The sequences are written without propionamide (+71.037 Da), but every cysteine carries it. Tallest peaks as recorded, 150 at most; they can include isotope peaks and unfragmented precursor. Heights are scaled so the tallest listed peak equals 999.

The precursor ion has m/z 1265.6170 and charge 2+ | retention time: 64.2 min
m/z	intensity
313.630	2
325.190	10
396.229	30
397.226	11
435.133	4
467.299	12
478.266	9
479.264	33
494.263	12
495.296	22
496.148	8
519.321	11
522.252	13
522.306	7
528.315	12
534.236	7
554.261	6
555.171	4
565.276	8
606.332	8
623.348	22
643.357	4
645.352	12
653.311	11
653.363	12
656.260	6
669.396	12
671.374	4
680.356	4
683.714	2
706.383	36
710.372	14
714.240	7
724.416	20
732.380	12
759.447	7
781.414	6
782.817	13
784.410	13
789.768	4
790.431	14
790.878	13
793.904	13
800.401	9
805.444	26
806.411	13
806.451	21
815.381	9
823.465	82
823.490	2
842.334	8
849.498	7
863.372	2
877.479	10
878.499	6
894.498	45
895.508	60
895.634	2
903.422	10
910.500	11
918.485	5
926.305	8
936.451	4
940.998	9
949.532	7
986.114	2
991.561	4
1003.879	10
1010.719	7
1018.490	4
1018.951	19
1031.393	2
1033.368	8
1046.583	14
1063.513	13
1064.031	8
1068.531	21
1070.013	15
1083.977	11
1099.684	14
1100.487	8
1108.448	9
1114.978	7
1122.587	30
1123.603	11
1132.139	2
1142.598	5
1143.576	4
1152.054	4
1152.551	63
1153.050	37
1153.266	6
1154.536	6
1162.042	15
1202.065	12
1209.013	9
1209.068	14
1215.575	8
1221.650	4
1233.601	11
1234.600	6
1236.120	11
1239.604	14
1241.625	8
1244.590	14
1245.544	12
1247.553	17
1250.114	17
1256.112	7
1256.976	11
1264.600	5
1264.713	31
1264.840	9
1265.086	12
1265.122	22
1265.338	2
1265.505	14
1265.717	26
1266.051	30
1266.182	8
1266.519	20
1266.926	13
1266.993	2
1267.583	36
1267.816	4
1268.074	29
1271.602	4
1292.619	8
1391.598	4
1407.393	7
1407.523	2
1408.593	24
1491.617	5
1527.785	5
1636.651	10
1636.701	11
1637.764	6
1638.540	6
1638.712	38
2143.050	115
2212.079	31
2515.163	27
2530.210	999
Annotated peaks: 519.321 -> y5, 1636.701 -> y15, 1152.054 -> y22^2+, 325.190 -> b3 +NLP, 396.229 -> b4 +A, 495.296 -> b5 +V, 623.348 -> b6 +Q, 823.465 -> b8 +TV, 894.498 -> b9 +A, 991.561 -> b10 +P, 1122.587 -> b11 +M, 1391.598 -> y13-NH3, 478.266 -> b5-NH3, 606.332 -> b6-NH3, 706.383 -> b7-H2O, 805.444 -> b8-H2O, 877.479 -> b9-NH3, 467.299 -> a5, 1233.601 -> precursor-CH4SO^2+, 2530.210 -> precursor, 806.451 -> b8-H2O isotope
Match: NLPAVQTVAPMPEDSAENM[+15.9949]SITAK - moderate, 70%; else NLPAVQTVAPM[+15.9949]PEDSAENMSITAK - very low, 20%
Measured neutral mass: 2529.219 Da

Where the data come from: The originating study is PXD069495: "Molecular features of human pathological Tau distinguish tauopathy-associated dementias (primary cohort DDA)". Sample from Homo sapiens. Sample conditions: material: cerebral cortex; clinical group: chronic traumatic encephalopathy; extract: sarkosyl-insoluble fraction. Digestion: trypsin. Instrument = timsTOF Pro.